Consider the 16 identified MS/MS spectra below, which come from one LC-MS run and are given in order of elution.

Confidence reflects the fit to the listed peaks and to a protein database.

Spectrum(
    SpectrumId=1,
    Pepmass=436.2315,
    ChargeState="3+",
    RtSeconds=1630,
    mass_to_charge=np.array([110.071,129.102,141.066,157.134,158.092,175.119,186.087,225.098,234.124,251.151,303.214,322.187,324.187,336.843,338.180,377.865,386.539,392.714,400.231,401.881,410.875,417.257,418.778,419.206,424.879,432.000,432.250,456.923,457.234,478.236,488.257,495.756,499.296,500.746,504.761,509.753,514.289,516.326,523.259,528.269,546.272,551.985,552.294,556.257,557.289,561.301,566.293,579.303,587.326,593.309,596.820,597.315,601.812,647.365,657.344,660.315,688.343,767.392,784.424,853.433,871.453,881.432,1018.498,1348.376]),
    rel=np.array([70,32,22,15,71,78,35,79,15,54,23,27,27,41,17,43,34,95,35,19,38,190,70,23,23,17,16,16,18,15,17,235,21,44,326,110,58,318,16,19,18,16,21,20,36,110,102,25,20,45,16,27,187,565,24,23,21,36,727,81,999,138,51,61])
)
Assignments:
- 871.453: y7
- 784.424: y6
- 647.365: y5
- 504.761: y8++
- 516.326: y4
- 495.756: y8-H2O++
- 417.257: y3
- 561.301: y9++
- 392.714: y6++
- 225.098: internal HS
- 175.119: y1
- 158.092: a2
- 110.071: H immonium
- 251.151: internal LH
- 336.843: y8+++
- 767.392: y6-NH3
- 186.087: b2
- 400.231: y3-NH3
- 324.187: y5++
- 322.187: internal ALH
- 419.206: b4-NH3
- 303.214: y2
- 660.315: b6
- 552.294: y9-H2O++
- 499.296: y4-NH3
- 338.180: internal LHS
- 596.820: y10++
- 523.259: b5
Interpretation: NALHSHMVNKR, 99%
Elemental formula: C54H91N21O15S
Intensity explained: 74%
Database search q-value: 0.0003
Source protein: Periostin (Postn, Q62009)
Protein's organism: Mus musculus
Observed mass: 1305.673 Da

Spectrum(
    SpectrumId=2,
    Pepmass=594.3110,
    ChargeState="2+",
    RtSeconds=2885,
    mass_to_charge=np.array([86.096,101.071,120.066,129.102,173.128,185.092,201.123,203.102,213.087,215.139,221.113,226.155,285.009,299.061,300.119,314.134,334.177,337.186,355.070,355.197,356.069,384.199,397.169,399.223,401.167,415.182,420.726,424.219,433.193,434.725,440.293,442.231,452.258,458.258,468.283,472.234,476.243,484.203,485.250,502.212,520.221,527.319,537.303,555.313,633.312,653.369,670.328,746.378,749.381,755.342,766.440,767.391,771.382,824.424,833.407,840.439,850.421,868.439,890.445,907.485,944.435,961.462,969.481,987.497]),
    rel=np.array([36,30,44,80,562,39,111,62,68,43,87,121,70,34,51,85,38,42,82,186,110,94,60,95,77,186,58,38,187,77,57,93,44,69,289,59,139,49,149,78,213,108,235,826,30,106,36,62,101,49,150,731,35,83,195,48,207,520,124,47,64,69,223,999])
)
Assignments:
- 987.497: y9
- 555.313: b5
- 173.128: a2
- 468.283: internal PKEI
- 537.303: b5-H2O
- 969.481: y9-H2O
- 520.221: y5
- 433.193: y4
- 415.182: y4-H2O
- 355.197: internal PKE
- 485.250: y9-H2O++
- 890.445: y8
- 226.155: internal PK
- 201.123: b2
- 527.319: a5
- 221.113: y2
- 314.134: internal PDT
- 502.212: y5-H2O
- 401.167: internal SPDT
- 458.258: internal KEIS
- 213.087: internal PD
- 203.102: y2-H2O
- 300.119: internal SPD
- 120.066: y1
- 337.186: internal PKE-H2O
- 185.092: internal SP
- 86.096: L/I immonium
- 633.312: y6
Interpretation: TVPKEISPDTT, 99%
Elemental formula: C51H86N12O20
Intensity explained: 58%
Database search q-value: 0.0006
Source protein: Biglycan (Bgn, P28653)
Protein's organism: Mus musculus
Observed mass: 1186.607 Da

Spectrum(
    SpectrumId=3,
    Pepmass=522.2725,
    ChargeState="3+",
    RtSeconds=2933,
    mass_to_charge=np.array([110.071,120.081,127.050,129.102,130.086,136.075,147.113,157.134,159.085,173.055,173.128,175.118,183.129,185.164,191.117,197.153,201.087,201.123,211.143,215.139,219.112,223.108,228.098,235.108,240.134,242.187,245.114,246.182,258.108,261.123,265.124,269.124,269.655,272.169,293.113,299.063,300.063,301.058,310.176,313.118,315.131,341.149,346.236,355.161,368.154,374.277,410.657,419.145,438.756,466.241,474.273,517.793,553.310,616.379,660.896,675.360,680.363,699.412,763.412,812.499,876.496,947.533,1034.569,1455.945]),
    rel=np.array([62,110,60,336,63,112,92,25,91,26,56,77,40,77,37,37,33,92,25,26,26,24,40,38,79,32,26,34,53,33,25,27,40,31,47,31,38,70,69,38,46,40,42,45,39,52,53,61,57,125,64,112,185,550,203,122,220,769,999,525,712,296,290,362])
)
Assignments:
- 763.412: y7
- 699.412: y7-CH4SO
- 876.496: y8
- 616.379: y6
- 812.499: y8-CH4SO
- 129.102: y1-H2O
- 947.533: y9
- 1034.569: y10
- 553.310: y11++
- 517.793: y10++
- 147.113: y1
- 201.123: internal LS
- 474.273: y9++
- 130.086: y1-NH3
- 438.756: y8++
- 173.128: internal LS-CO
- 374.277: y3
- 355.161: b4-H2O
- 246.182: y2
- 173.055: b2
Interpretation: GDLSSASAIM[+15.9949]GNAKVK, 99%
Elemental formula: C64H113N19O24S
Intensity explained: 65%
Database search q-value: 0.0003
Observed mass: 1563.796 Da

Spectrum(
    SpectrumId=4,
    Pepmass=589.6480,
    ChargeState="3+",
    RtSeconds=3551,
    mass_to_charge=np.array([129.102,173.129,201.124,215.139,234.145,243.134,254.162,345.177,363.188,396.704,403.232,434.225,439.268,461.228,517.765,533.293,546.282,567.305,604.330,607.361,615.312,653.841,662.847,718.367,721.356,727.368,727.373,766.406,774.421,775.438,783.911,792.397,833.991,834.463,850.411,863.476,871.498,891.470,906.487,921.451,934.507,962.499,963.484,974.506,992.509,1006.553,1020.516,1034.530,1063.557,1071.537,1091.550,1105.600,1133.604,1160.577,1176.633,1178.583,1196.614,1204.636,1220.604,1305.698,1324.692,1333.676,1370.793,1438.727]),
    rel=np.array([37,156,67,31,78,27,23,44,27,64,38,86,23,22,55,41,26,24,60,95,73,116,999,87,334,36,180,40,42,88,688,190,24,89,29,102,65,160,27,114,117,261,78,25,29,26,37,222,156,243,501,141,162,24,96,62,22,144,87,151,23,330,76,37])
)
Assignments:
- 662.847: y13++
- 783.911: y15++
- 1071.537: y11
- 173.129: a2
- 653.841: y13-H2O++
- 718.367: y14-H2O++
- 434.225: y4
- 234.145: y2
- 201.124: b2
- 604.330: y6
- 345.177: y3-H2O
- 533.293: y5
- 129.102: y1-H2O
- 727.368: y14++
- 363.188: y3
- 1324.692: y13
Interpretation: SLLEPRPSGPEAVAESK, 99%
Elemental formula: C76H127N21O27
Intensity explained: 37%
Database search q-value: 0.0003
Source protein: Periaxin (Prx, O55103)
Protein's organism: Mus musculus
Observed mass: 1765.922 Da

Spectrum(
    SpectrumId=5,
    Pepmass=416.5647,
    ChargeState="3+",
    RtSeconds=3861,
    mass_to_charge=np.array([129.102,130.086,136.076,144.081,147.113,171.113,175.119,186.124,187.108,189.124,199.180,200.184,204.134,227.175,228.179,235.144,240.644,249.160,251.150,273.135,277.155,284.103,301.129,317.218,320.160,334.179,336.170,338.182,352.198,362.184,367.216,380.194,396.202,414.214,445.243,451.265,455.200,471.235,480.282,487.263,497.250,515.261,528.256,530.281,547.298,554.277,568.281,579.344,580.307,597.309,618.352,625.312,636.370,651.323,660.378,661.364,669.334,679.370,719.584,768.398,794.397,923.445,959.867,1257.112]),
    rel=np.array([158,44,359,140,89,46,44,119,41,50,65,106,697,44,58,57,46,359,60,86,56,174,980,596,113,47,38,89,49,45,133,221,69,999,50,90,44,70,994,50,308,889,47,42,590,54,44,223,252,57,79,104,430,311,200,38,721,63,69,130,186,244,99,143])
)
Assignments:
- 414.214: b3
- 480.282: y4
- 301.129: b2
- 515.261: b4
- 669.334: b6
- 204.134: y2
- 317.218: y3
- 636.370: y6
- 249.160: internal YI-CO
- 136.076: Y immonium
- 651.323: b6-H2O
- 497.250: b4-H2O
- 579.344: y5
- 129.102: y1-H2O
- 367.216: y7++
- 768.398: b7
- 186.124: y2-H2O
- 320.160: internal GVY
- 147.113: y1
- 273.135: a2
- 396.202: b3-H2O
- 251.150: internal HL
- 277.155: internal YI
- 487.263: a4
- 352.198: internal HLT
- 171.113: internal IG
- 240.644: y4++
- 130.086: y1-NH3
- 187.108: y2-NH3
Interpretation: YHLTPGVYIGK, 99%
Elemental formula: C60H90N14O15
Intensity explained: 71%
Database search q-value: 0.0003
Source protein: Periostin (Postn, Q62009)
Protein's organism: Mus musculus
Observed mass: 1246.672 Da

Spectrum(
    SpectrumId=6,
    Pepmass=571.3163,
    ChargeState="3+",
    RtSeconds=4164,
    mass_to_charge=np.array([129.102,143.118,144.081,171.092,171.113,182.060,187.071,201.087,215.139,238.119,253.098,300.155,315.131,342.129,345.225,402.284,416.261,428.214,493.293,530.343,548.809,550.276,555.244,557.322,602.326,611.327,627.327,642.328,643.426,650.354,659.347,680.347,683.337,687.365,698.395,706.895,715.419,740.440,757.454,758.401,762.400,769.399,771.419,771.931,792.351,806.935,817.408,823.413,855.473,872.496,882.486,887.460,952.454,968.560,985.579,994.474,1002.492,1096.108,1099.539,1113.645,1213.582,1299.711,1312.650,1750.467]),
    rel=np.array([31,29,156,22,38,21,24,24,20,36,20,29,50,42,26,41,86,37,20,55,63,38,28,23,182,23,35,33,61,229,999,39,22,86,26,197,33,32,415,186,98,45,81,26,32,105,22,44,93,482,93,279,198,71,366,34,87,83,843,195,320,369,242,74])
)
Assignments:
- 872.496: y7
- 1299.711: y11
- 985.579: y8
- 650.354: y11++
- 706.895: y12++
- 1113.645: y9
- 806.935: y14++
- 855.473: y7-NH3
- 771.419: y13++
- 968.560: y8-NH3
- 548.809: y9-NH3++
- 643.426: y5
- 530.343: y4
- 315.131: internal GEQ
- 823.413: b8-NH3
- 402.284: y3
- 171.113: b2
- 428.214: internal LGEQ
- 740.440: y6-NH3
- 129.102: y1-H2O
- 300.155: b3
- 143.118: a2
- 201.087: internal AE
- 187.071: internal GE
- 557.322: y9++
- 493.293: y8++
Interpretation: VAELGEQIDNLQRVK, 99%
Elemental formula: C73H126N22O25
Intensity explained: 36%
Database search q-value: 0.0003
Observed mass: 1710.927 Da

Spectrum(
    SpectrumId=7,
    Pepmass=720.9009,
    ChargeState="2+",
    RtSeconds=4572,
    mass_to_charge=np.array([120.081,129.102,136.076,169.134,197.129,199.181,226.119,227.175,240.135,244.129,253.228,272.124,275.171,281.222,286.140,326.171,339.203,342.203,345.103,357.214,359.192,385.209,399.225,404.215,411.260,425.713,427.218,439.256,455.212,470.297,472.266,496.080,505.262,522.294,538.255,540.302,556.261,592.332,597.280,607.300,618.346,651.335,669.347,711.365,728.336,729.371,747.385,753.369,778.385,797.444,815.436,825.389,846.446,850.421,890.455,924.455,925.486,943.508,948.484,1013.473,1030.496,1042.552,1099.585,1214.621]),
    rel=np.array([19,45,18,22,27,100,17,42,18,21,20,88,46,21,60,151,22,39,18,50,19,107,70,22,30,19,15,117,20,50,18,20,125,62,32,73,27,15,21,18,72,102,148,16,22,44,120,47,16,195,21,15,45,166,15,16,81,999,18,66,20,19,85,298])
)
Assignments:
- 943.508: y8
- 1214.621: y11
- 326.171: internal PVE
- 669.347: internal PVEITE
- 505.262: y4
- 747.385: y6
- 439.256: internal PVEI
- 385.209: internal IDGV
- 199.181: a2
- 272.124: internal DGV
- 1099.585: y10
- 925.486: y8-H2O
- 540.302: internal PVEIT
- 618.346: y5
- 399.225: b4
- 286.140: internal IDG
- 275.171: y2
- 846.446: y7
- 729.371: y6-H2O
- 227.175: b2
- 342.203: b3
- 197.129: internal VP
- 169.134: internal VP-CO
- 404.215: y3
- 359.192: internal TEK
- 472.266: y8++
Interpretation: IIDGVPVEITEKQ, 99%
Elemental formula: C64H109N15O22
Intensity explained: 69%
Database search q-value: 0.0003
Source protein: Periostin (Postn, Q62009)
Protein's organism: Mus musculus
Observed mass: 1439.787 Da

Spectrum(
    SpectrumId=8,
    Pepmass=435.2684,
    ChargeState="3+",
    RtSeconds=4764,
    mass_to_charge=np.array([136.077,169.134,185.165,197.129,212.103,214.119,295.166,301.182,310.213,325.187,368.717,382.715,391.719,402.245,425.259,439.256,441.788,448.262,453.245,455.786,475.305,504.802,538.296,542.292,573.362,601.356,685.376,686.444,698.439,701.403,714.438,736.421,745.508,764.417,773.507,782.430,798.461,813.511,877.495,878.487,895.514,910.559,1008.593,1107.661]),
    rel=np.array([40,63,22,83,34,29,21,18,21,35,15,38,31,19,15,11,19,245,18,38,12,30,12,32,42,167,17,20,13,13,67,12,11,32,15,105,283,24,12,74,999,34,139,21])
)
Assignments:
- 895.514: y7
- 798.461: y6
- 448.262: y7++
- 601.356: internal PPRIH
- 1008.593: y8
- 197.129: b2
- 878.487: y7-NH3
- 169.134: a2
- 136.077: Y immonium
- 764.417: internal PPRIHY
- 504.802: y8++
- 295.166: y2
- 310.213: internal PVI
- 1107.661: y9
- 402.245: y10+++
- 701.403: y5
Interpretation: VPVIPPRIHYL, 99%
Elemental formula: C64H102N16O13
Intensity explained: 75%
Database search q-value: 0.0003
Source protein: Prolargin (Prelp, Q9JK53)
Protein's organism: Mus musculus
Observed mass: 1302.783 Da

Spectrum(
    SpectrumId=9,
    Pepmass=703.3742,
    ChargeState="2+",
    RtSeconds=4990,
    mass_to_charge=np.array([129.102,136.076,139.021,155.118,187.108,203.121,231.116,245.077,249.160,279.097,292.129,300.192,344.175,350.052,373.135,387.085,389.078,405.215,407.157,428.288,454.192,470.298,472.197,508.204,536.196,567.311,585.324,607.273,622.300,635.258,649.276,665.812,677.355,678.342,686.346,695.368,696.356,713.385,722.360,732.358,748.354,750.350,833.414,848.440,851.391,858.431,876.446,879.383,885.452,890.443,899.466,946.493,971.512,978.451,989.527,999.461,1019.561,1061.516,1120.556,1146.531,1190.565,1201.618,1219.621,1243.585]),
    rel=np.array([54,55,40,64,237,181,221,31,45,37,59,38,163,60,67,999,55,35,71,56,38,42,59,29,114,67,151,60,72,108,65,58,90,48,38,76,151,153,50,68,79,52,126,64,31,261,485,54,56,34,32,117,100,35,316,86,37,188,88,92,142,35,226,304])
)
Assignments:
- 187.108: y2
- 1219.621: b10
- 231.116: b2
- 203.121: a2
- 428.288: y4
- 136.076: Y immonium
- 879.383: b7
- 750.350: b6
- 300.192: y3
- 978.451: b8
- 1201.618: b10-H2O
- 899.466: y8
- 851.391: a7
Interpretation: VMIYQDEVKLPA, 99%
Elemental formula: C64H104N14O19S
Intensity explained: 18%
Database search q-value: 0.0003
Source protein: Caveolae-associated protein 1 (Cavin1, O54724)
Protein's organism: Mus musculus
Observed mass: 1404.734 Da

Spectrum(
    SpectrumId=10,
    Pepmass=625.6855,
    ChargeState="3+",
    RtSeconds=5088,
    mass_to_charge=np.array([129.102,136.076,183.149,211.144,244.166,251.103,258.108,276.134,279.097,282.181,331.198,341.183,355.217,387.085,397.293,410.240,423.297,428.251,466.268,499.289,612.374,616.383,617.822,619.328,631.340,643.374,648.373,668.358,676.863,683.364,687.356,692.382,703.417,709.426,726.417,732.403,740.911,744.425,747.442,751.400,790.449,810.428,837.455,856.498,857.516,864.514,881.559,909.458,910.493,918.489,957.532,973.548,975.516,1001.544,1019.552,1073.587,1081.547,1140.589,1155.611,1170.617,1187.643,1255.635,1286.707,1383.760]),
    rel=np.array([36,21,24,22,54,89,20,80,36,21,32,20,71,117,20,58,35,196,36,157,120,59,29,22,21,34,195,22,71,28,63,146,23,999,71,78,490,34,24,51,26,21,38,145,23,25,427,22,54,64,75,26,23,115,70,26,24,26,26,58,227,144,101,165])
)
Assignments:
- 709.426: y7
- 428.251: y4
- 499.289: y5
- 856.498: y8
- 612.374: y6
- 1001.544: b9-H2O
- 276.134: b2
- 957.532: y9
- 355.217: y7++
- 1019.552: b9
- 616.383: b5
- 410.240: y4-H2O
- 244.166: y2
- 466.268: internal PLAPS
- 129.102: y1-H2O
- 331.198: y3
- 1155.611: y11-NH3
- 790.449: b7
- 183.149: internal PL-CO
- 703.417: b6
- 211.144: internal PL
- 282.181: internal PLA
Interpretation: FQLKVSSQTFPLAPSPK, 99%
Elemental formula: C88H139N21O24
Intensity explained: 43%
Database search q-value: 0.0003
Observed mass: 1874.035 Da

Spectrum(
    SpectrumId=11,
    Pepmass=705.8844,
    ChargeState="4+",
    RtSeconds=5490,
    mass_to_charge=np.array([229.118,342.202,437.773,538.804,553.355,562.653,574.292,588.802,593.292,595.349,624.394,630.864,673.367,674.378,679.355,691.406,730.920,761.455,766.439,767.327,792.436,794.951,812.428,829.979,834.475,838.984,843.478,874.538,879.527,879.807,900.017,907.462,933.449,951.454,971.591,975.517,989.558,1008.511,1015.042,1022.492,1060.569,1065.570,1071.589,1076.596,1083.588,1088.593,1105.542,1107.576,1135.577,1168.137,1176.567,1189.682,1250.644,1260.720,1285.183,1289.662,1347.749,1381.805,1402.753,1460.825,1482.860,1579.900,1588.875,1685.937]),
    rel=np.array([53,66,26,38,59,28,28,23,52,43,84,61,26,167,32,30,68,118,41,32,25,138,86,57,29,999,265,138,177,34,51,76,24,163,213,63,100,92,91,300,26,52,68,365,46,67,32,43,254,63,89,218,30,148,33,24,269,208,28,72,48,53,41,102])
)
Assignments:
- 1076.596: y9
- 1022.492: b11
- 1347.749: y12
- 843.478: y16++
- 1135.577: b12
- 1189.682: y10
- 674.378: y12++
- 1260.720: y11
- 794.951: y15++
- 874.538: y7
- 761.455: y6
- 1685.937: y16
- 989.558: y8
- 1015.042: y19++
- 624.394: y5
- 907.462: b10
- 1460.825: y13
- 730.920: y13++
- 1071.589: y20++
- 630.864: y11++
- 553.355: y4
- 229.118: internal LD
- 900.017: y17++
- 595.349: y10++
- 1107.576: a12
- 766.439: y14++
- 538.804: y9++
- 679.355: b8
- 834.475: y16-H2O++
- 562.653: y16+++
- 437.773: y7++
- 792.436: b9
Interpretation: ALASAAGHLDDLPGALSALSDLHAHKLR, 99%
Elemental formula: C123H202N38O38
Intensity explained: 54%
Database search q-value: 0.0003
Observed mass: 2819.508 Da

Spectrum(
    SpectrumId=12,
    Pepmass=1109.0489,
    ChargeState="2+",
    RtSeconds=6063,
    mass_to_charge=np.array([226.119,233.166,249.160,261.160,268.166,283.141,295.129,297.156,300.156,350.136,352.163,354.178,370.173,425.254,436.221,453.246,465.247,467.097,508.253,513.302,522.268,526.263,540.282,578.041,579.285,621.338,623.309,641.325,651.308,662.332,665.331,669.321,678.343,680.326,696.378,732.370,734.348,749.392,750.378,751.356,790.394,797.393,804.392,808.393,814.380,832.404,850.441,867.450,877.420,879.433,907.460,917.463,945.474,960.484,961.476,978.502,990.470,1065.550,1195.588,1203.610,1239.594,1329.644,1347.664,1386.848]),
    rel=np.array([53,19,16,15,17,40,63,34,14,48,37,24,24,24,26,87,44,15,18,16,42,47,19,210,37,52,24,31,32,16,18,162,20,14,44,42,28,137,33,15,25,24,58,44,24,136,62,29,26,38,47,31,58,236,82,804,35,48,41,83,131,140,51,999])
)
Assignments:
- 978.502: b11
- 960.484: b11-H2O
- 1329.644: b15-H2O
- 749.392: b8
- 1239.594: y11
- 453.246: b5
- 1203.610: b13
- 961.476: b11-NH3
- 295.129: y2
- 850.441: b9
- 226.119: internal PQ
- 621.338: b7
- 1347.664: b15
- 350.136: internal GEY
- 907.460: b10
- 526.263: internal PAQTGA
- 522.268: internal PQPAQ
- 732.370: b8-NH3
- 283.141: internal GPQ
- 297.156: internal QPA
- 436.221: b5-NH3
- 370.173: internal PQGS
- 354.178: internal AGPQ
- 233.166: internal LF-CO
- 261.160: internal LF
- 300.156: internal LGE
Interpretation: VAGPQPAQTGAPQGSLGEYLFE, 90%
Elemental formula: C99H149N25O33
Intensity explained: 49%
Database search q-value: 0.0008
Observed mass: 2216.083 Da

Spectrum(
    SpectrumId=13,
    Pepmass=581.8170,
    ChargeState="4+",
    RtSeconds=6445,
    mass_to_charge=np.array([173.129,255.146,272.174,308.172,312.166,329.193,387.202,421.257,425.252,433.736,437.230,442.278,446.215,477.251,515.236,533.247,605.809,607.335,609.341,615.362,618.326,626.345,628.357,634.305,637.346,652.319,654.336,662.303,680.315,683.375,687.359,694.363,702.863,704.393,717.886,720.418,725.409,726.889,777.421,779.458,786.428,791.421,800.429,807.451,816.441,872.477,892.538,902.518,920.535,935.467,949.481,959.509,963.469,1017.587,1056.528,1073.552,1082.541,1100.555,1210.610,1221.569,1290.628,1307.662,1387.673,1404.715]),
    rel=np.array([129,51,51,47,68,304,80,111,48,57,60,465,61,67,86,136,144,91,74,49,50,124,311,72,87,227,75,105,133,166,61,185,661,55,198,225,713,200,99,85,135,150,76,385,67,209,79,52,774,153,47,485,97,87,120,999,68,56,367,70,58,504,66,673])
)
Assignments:
- 1073.552: y9
- 920.535: b8
- 725.409: y6
- 1404.715: y12
- 702.863: y12++
- 1307.662: y11
- 959.509: y8
- 442.278: y4
- 807.451: b7
- 1210.610: y10
- 628.357: y5
- 329.193: y3
- 872.477: y7
- 726.889: b13++
- 717.886: b13-H2O++
- 694.363: b6
- 683.375: b12++
- 791.421: b14-H2O++
- 605.809: y10++
- 533.247: internal PPHNS
- 680.315: internal PPHNSF
- 173.129: a2
- 1056.528: y9-NH3
- 421.257: internal LHGL
- 1017.587: b9
- 637.346: b5
- 779.458: a7
- 387.202: b3
- 892.538: a8
- 800.429: b14++
- 654.336: y11++
- 312.166: y3-NH3
- 446.215: internal PPHN
- 437.230: internal WLH
- 1290.628: y11-NH3
- 902.518: b8-H2O
- 272.174: y2
- 255.146: y2-NH3
- 425.252: y4-NH3
- 308.172: internal LHG
Interpretation: SLWLHGLLPPHNSFPWIGPR, 99%
Elemental formula: C113H162N30O24
Intensity explained: 81%
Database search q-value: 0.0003
Source protein: Ameloblastin (Ambn, O55189)
Protein's organism: Mus musculus
Observed mass: 2323.239 Da

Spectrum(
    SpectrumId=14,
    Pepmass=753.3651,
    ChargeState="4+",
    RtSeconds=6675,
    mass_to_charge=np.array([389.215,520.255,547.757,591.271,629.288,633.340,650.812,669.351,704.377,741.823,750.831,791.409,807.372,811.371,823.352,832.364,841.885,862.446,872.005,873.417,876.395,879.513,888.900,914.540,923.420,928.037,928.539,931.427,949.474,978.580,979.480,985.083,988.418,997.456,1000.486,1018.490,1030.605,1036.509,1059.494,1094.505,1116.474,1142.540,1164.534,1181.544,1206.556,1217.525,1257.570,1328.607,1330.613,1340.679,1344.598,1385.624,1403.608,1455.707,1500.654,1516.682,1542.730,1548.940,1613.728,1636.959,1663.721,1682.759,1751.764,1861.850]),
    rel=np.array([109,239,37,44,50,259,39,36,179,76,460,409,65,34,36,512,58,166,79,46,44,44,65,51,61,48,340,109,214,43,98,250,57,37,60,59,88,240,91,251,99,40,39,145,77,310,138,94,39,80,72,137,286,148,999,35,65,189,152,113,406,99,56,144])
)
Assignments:
- 791.409: y8
- 633.340: y6
- 1036.509: y11
- 520.255: y5
- 949.474: y10
- 704.377: y7
- 862.446: y9
- 1455.707: b11
- 1861.850: b15
- 931.427: b15++
- 389.215: y4
- 1340.679: b10
- 1542.730: b12
- 1018.490: y11-H2O
- 669.351: internal PWTQR
Interpretation: VVYPWTQRYFDSFGDLSSASAIMGNAK, 90%
Elemental formula: C137H200N34O41S
Intensity explained: 27%
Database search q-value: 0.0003
Observed mass: 3009.431 Da

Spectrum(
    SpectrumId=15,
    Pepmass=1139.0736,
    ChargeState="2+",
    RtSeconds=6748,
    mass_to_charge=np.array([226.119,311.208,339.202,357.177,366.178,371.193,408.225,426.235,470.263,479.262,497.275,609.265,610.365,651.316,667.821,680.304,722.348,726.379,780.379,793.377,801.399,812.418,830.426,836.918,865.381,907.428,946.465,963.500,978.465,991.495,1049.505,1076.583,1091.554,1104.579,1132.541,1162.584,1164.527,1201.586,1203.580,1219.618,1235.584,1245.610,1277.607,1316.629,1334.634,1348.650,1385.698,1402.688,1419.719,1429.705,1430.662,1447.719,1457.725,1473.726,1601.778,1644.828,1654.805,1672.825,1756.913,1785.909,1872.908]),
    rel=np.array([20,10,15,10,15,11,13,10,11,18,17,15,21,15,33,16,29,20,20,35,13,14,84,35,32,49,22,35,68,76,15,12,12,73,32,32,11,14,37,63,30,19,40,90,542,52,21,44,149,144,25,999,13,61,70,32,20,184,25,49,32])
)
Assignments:
- 1447.719: b15
- 1334.634: b14
- 1672.825: b18
- 1419.719: a15
- 1429.705: b15-H2O
- 1316.629: b14-H2O
- 830.426: y9
- 991.495: b11
- 1104.579: b12
- 1601.778: b17
- 1785.909: b19
- 963.500: a11
- 836.918: b18++
- 667.821: b14++
- 1644.828: a18
- 226.119: internal PGA
- 1654.805: b18-H2O
- 726.379: b8
- 497.275: internal PGALSA
- 366.178: internal HLD
- 339.202: internal LPGA
- 812.418: y9-H2O
- 1201.586: b13-H2O
- 801.399: b17++
- 1076.583: a12
- 470.263: b5
- 371.193: internal ADAL
- 426.235: internal PGALS
- 357.177: b4
Interpretation: VADALANAAGHLDDLPGALSALSD, 99%
Elemental formula: C97H157N27O36
Intensity explained: 75%
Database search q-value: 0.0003
Observed mass: 2276.133 Da

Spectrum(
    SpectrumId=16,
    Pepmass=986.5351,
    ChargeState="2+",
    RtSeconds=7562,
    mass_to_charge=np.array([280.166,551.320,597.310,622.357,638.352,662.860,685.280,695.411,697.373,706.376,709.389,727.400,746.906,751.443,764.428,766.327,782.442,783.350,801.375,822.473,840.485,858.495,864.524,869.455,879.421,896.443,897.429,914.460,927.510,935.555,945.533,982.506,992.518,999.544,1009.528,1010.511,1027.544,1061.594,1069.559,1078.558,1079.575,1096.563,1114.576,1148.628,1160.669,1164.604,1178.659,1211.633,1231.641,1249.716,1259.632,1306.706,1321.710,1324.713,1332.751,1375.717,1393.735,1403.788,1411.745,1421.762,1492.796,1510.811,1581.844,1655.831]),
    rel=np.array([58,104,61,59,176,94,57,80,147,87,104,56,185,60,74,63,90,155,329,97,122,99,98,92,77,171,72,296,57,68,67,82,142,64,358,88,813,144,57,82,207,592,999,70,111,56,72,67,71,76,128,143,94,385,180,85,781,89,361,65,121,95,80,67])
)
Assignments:
- 1114.576: b12
- 1027.544: b11
- 1393.735: b15-H2O
- 1096.563: b12-H2O
- 1324.713: b14
- 1411.745: b15
- 1009.528: b11-H2O
- 801.375: b9
- 914.460: b10
- 896.443: b10-H2O
- 1306.706: b14-H2O
- 840.485: y9-H2O
- 1492.796: b16-H2O
- 858.495: y9
- 1510.811: b16
- 1010.511: b11-NH3
- 1581.844: b17
- 897.429: b10-NH3
- 1211.633: b13
- 945.533: y10
- 999.544: a11
- 927.510: y10-H2O
- 685.280: b8-NH3
Interpretation: SSASPTGNVLLSPLSVATALS, 90%
Elemental formula: C85H146N22O31
Intensity explained: 61%
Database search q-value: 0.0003
Source protein: Pigment epithelium-derived factor (Serpinf1, P97298)
Protein's organism: Mus musculus
Observed mass: 1971.056 Da

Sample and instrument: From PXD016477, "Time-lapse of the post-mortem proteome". Sampled organism(s): Mus musculus. The sample: strain: CBB6F1; material: mandible (dentary); genotype: wild type; treatment: post-mortem at 21 °C; time: 24 h post-mortem. The sample was digested using trypsin. Source instrument: Q Exactive.